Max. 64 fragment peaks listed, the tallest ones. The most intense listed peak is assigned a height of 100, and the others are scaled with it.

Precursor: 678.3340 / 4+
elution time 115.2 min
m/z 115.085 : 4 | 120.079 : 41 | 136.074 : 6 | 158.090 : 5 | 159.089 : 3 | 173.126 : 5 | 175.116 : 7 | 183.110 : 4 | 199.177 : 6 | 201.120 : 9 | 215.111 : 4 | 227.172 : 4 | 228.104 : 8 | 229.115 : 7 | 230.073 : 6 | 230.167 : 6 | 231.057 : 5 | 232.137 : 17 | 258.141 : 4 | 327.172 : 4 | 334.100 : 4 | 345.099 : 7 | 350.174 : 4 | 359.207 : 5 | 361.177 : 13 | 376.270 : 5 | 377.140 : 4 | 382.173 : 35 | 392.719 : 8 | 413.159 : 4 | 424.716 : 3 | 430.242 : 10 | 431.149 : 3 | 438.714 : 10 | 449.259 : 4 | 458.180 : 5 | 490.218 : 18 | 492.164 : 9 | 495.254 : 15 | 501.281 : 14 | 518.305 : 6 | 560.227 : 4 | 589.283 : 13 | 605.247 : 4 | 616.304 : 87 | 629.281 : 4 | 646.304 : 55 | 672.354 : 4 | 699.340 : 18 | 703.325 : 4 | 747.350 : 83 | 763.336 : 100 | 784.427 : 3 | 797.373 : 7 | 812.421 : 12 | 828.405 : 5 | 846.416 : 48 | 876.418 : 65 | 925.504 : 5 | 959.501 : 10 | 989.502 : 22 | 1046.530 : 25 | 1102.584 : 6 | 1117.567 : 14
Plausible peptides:
1) [TMT6plex]-Q[Deamidated]AADM[Oxidation]ILLDDNFASIVTGVEEGR (firm)
Formula: C113[13C]4H189N28[15N]O42S | Monoisotopic mass: 2709.3370 Da | Share of listed intensity explained: 84% | Bonds covered: 19 of 22 | Neutral mass: 2709.307 Da | Order not shown by the fragments: D9-F12
Explained peaks: {"175.116": "y1", "232.137": "y2", "361.177": "y3", "490.218": "y4", "589.283": "y5", "646.304": "y6", "747.350": "y7", "846.416": "y8", "959.501": "y9", "1046.530": "y10", "1117.567": "y11", "359.207": "b1", "430.242": "b2", "501.281": "b3", "616.304": "b4", "763.336": "b5", "876.418": "b6", "989.502": "b7", "1102.584": "b8", "158.090": "y1-NH3", "215.111": "y2-NH3", "629.281": "y6-NH3", "828.405": "y8-H2O", "699.340": "b5-CH4SO", "812.421": "b6-CH4SO", "925.504": "b7-CH4SO", "173.126": "int SI-CO", "183.110": "int SI-H2O", "199.177": "int IL-CO", "201.120": "int SI", "227.172": "int IL", "229.115": "int LD", "230.073": "int DN", "231.057": "int DD", "258.141": "int VTG", "334.100": "int ADM[Oxidation]", "345.099": "int DDN", "377.140": "int DNF", "458.180": "int LDDN", "492.164": "int DDNF", "120.079": "imm F", "230.167": "cleaved tag"}

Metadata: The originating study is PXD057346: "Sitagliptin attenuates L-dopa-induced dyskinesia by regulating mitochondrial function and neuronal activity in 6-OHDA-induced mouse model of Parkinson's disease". Organism: Mus musculus. Conditions of this sample: run type: fraction series; material: striatum; mixed conditions: vehicle + L-dopa and sitagliptin + L-dopa; fraction: fraction 07. The proteins had been digested by trypsin. Acquired on Orbitrap Exploris 240 with HCD.